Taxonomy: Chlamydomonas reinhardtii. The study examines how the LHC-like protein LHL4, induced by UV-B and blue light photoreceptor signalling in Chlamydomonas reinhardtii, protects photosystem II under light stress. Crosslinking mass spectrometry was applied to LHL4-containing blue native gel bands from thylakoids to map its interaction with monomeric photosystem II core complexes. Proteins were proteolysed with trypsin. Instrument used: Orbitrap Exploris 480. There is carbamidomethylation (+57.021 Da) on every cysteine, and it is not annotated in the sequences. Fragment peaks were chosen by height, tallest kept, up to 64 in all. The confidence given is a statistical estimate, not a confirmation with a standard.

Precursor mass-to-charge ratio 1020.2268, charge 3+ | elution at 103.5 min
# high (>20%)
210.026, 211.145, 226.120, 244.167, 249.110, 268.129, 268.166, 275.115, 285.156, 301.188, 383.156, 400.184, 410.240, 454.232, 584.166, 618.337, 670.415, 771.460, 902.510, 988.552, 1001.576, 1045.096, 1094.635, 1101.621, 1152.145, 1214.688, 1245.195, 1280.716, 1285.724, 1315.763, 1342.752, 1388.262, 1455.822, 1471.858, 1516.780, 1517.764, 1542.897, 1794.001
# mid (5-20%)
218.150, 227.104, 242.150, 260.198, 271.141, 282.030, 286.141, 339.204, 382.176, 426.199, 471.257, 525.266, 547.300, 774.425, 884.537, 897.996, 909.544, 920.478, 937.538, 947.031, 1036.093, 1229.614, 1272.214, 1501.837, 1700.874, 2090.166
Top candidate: NGLDVASVDVPVVGGHAGVTILPLFSQATPK - confident
Modified residues: none | Elemental formula: C138H224N36O42 | Calculated monoisotopic mass: 3057.6499 Da | Precursor error: +2.8 ppm | Backbone bonds with an ion: 14 of 30
Annotated peaks: int. LP 211.145, y2 244.167, b3-NH3 268.129, b3 285.156, int. GLD 286.141, b4-H2O 382.176, b4-NH3 383.156, b4 400.184, int. PVVGG 410.240, int. PVVGGH 547.300, y19(2+) 947.031, y9 988.552, y21-H2O(2+) 1036.093, y21(2+) 1045.096, y22(2+) 1094.635, y23(2+) 1152.145, y25(2+) 1245.195, y26-NH3(2+) 1272.214, y26(2+) 1280.716, y12 1315.763, y14 1471.858, b16 1516.780, y15 1542.897, y18 1794.001